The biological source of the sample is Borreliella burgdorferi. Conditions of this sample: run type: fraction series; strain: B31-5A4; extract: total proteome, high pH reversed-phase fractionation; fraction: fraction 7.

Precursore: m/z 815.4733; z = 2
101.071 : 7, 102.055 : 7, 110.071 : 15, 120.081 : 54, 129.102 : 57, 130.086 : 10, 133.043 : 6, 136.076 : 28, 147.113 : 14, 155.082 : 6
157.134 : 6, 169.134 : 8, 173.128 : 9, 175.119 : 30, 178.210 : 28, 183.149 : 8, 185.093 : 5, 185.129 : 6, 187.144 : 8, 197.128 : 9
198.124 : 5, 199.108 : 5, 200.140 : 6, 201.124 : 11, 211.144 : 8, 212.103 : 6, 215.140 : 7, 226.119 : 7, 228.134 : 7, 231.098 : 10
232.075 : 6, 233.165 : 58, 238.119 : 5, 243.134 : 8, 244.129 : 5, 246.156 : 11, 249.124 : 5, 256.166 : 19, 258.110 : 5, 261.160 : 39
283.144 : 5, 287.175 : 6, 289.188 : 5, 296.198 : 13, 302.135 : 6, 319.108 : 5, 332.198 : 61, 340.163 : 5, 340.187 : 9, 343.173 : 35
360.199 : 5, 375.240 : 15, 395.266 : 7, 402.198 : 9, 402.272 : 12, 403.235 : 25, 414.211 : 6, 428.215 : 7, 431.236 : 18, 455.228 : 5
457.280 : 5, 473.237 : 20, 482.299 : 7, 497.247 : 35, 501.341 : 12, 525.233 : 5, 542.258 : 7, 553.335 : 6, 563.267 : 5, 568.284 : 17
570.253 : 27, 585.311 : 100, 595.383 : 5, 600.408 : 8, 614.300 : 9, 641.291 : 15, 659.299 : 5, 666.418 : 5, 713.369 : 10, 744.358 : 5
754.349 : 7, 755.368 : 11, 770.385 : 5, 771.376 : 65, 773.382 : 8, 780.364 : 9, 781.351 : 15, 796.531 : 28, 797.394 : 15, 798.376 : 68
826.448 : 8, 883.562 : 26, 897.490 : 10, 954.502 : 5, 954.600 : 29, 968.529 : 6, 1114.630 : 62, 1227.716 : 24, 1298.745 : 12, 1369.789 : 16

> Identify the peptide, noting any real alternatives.
FIAAIC(cam)ASPVVVLAAK
Chance of being right: 0.99

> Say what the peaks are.
1114.630  y11
332.198  b3
233.165  a2
129.102  y1-H2O
120.081  imm F
261.160  b2
954.600  y10
796.531  y8
883.562  y9
403.235  b4
1227.716  y12
256.166  internal-IAA
1369.789  y14
375.240  a4
147.113  y1
296.198  internal-PVV
501.341  y5
402.272  y4
1298.745  y13
201.124  y2-NH3
130.086  y1-NH3
600.408  y6
395.266  internal-PVVV
200.140  y2-H2O
133.043  imm C(cam)
289.188  y3
319.108  internal-C(cam)AS

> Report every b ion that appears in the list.
b2, b3 and b4.